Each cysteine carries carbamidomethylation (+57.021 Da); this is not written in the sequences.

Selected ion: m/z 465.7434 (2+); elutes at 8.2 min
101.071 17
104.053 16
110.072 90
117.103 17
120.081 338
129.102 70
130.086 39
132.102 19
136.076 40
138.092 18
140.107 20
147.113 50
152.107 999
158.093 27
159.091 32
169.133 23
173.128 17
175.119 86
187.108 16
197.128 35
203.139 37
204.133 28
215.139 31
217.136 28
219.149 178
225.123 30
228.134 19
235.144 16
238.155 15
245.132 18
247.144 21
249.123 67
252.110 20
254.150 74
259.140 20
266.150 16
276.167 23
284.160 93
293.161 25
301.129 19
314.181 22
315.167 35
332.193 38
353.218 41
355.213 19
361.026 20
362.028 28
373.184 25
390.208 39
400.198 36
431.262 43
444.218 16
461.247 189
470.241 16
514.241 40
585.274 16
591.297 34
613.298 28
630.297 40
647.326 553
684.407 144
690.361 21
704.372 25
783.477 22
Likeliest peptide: SK[+68.0262]WANTR (90%)
Modifications: crotonylation on K2; Calculated mass: 929.4719 Da; Precursor error: +0.4 ppm; Species: Escherichia coli; Neutral mass: 929.472 Da; Cleavage: one end was not made by the enzyme; Residues whose order the peaks leave open: S1-K2
Peak labels:
ion	m/z
y(1)	175.119
y(2)	276.167
y(3)	390.208
y(4)	461.247
y(5)	647.326
b(2)	284.160
b(3)	470.241
y(1)-NH3	158.093
y(2)-NH3	259.140
y(3)-NH3	373.184
y(4)-NH3	444.218
y(5)-NH3	630.297
b(2)-H2O	266.150
Imm-W	159.091

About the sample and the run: The sample analysed here came from Escherichia coli. Whole-cell protein digested with trypsin; crotonyl-lysine peptides enriched with anti-crotonyl resin; nanoLC on a 15 cm C18 column with a 40 min gradient; NSI Q Exactive Plus MS/MS. Conditions of this sample: material: whole-cell protein; genotype: wild type; extract: crotonyl-lysine peptide enrichment. Proteins were proteolysed with trypsin. Method used for fragmentation: HCD.